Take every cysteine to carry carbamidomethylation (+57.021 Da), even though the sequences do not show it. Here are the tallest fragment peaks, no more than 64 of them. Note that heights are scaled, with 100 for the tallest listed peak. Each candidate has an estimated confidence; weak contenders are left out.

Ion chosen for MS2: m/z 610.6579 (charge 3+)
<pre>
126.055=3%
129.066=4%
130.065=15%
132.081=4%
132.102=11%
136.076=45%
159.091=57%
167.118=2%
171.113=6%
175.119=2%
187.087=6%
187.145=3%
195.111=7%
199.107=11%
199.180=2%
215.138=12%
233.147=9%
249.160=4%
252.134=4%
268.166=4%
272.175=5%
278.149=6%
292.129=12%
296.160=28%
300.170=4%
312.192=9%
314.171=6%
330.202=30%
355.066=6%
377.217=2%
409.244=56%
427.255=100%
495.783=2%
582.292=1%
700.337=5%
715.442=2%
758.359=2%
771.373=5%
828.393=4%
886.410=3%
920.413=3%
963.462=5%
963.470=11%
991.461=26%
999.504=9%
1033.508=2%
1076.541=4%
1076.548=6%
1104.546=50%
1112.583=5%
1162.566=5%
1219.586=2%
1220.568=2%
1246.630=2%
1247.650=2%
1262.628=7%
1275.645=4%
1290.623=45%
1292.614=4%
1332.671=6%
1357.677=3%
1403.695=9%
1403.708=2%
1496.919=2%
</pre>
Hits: {"AGYLQTHGYIWIPPTL": "99%"}
Chemical formula: C89H128N20O22
Explained intensity: 80%
Bond coverage: 11 of 15
Stretches of unproven order: A1-G2, L4-H7
Fragment ions: 129.066 b2, 132.102 y1, 136.076 Y immonium, 159.091 W immonium, 167.118 int PP-28, 171.113 int PT-28, 195.111 int PP, 199.107 int PT, 215.138 y2-18, 233.147 y2, 272.175 int IW-28, 278.149 int PPT-18, 292.129 b3, 296.160 int PPT, 300.170 int IW, 312.192 y3-18, 330.202 y3, 409.244 y4-18, 427.255 y4, 771.373 b7, 828.393 b8, 963.470 a9, 991.461 b9, 1076.548 a10, 1104.546 b10, 1262.628 a11, 1290.623 b11, 1403.708 b12

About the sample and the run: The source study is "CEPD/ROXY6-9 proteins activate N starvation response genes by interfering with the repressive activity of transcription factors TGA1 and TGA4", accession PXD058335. Organism: Arabidopsis thaliana. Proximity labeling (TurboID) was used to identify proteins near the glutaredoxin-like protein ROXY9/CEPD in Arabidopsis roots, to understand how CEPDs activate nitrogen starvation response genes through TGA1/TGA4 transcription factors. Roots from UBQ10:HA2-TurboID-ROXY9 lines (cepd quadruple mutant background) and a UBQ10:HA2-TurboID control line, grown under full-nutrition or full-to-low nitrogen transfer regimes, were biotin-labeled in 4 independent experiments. Recorded for this sample: strain: Col-0; material: root; treatment: biotin 150 µM, 1 h; extract: streptavidin pull-down of biotinylated proteins. Enzyme: trypsin. Mass spectrometer: Q Exactive HF. Fragment m/z values are singly charged equivalents where a charge could be assigned, and as recorded otherwise.